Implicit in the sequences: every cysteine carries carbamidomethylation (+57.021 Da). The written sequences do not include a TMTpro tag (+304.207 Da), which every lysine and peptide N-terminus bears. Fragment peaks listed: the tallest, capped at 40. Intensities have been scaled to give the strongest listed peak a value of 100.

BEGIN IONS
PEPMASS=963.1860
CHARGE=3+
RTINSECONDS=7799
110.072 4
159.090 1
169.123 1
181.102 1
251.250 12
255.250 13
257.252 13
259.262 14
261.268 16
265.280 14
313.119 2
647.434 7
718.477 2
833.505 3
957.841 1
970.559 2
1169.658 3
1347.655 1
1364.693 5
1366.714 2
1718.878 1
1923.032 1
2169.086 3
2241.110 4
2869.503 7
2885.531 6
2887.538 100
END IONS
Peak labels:
2887.54 parent
647.43 y3
2241.11 b17
110.07 imm H
1169.66 y8
833.51 y5
718.48 y4
970.56 y6
159.09 imm W
1718.88 b12
Best match: MWDLNSNQAIQIAQHDAPVK - highly likely, 90%
Molecular formula: C115[13C]14H205N31[15N]4O37S
Calculated mass: 2886.5307 Da
Share of listed intensity explained: 53%
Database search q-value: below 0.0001
Protein: mRNA export factor (Rae1, G3HBL0)
Protein positions: 112-131
Measured neutral mass: 2886.536 Da
Order not shown by the fragments: M1-I12, A13-Q14, P18-K20

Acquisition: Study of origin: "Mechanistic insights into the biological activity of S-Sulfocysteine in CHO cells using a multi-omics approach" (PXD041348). Organism of origin: Cricetulus griseus. Sample details: run type: fraction series; strain: CHO-K1 GS; material: cells; extract: tryptic peptides, high pH reversed-phase fraction; fraction: fraction 3. The sample was digested using trypsin. The measurements were made on timsTOF Pro.